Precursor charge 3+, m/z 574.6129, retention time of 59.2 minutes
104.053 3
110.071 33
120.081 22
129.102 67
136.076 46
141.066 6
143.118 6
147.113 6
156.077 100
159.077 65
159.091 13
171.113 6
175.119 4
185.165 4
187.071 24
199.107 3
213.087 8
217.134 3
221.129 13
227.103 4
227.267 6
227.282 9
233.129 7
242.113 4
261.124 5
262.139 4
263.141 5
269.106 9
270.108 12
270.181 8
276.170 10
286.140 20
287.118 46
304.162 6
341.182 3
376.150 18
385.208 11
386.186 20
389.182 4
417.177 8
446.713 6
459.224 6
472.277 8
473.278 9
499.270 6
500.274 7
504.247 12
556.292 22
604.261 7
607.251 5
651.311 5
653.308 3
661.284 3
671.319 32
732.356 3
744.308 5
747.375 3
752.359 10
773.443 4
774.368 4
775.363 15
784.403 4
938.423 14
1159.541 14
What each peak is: y1 156.077 | a2 159.077 | imm(Y) 136.076 | y2 287.118 | imm(H) 110.071 | y6 671.319 | b2 187.071 | imm(F) 120.081 | y5 556.292 | internal-LDG 286.140 | y3 386.186 | internal-PDY 376.150 | b7 775.363 | y10 1159.541 | b8 938.423 | internal-KPDY 504.247 | b3-H2O 270.108 | internal-DGLV 385.208 | internal-FK 276.170 | y2-H2O 269.106 | internal-GLV 270.181 | b4-H2O 417.177 | internal-PD 213.087 | internal-PDYLD 604.261 | internal-GL 171.113 | internal-GL-CO 143.118 | y4 499.270 | y7 784.403 | internal-PDYLDG 661.284 | internal-KPD 341.182 | y6-H2O 653.308 | imm(M) 104.053
Peptide: DATFKPDYLDGLVMH - confident
Modified residues: none; Formula: C78H116N18O24S; Theoretical neutral mass: 1720.8131 Da; Mass error: +2.2 ppm; Backbone bonds with an ion: 10 of 14; Measured neutral mass: 1720.817 Da; Termini: one end was not made by the enzyme; Residues the ladder does not order: D1-A2, T3-K5, P6-D7

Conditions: Enzyme: trypsin. Fragmented using HCD.